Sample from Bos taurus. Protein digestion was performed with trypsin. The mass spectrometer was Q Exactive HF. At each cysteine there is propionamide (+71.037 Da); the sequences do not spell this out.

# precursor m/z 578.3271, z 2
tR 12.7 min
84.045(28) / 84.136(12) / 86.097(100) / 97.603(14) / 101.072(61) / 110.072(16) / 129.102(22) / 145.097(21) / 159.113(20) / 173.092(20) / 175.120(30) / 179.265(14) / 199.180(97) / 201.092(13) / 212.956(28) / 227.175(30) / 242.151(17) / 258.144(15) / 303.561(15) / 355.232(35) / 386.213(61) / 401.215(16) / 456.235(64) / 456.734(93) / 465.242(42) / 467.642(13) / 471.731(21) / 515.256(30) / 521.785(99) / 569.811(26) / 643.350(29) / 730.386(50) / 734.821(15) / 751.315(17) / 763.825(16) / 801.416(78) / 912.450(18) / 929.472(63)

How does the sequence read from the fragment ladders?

The precursor ion (m/z 578.3271, charge 2+) has a neutral mass of 1154.640 Da.

Reading from the C-terminal end, the y series starts at water plus a proton (19.018):
y1 175.120: +156.102 = R
y3 386.213: +211.093 = a gap (could be N + P, in either order)
y4 515.256: +129.043 = E
y5 643.350: +128.094 = K
y6 730.386: +87.036 = S
y7 801.416: +71.030 = A
y8 929.472: +128.056 = Q
Taking the last y ion from MH+ leaves 226.17 = a gap consistent with L/I + L/I

For the b series, read from the N-terminus and start from a proton (1.007):
b2 227.175: +226.168 = a gap consistent with L/I + L/I
b3 355.232: +128.057 = Q

These steps get as far as [gap 226.168]QASKE[gap 211.093]R, leaving the gaps open.

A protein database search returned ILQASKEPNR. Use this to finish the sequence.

IL accounts for the 226.168 gap (calc. 226.168).
PN accounts for the 211.093 gap (calc. 211.096).
Calculated mass 1154.641 Da; observed 1154.640 Da.

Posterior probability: 0.99
Annotation:
y1+ +R	175.120
y3+ +PN	386.213
y4+ +E	515.256
y5+ +K	643.350
y6+ +S	730.386
y7+ +A	801.416
y7++	401.215
y8+ +Q	929.472
y8++	465.242
y9++ +L	521.785
b2+ +IL	227.175
b3+ +Q	355.232
y8-NH3+	912.450
y8-H2O++	456.235
y8-NH3++	456.734
a2+	199.180
precursor-NH3++	569.811
internal LQ	242.151
internal KE	258.144
Imm-E-H2O	84.045
Imm-L/I	86.097
Imm-Q	101.072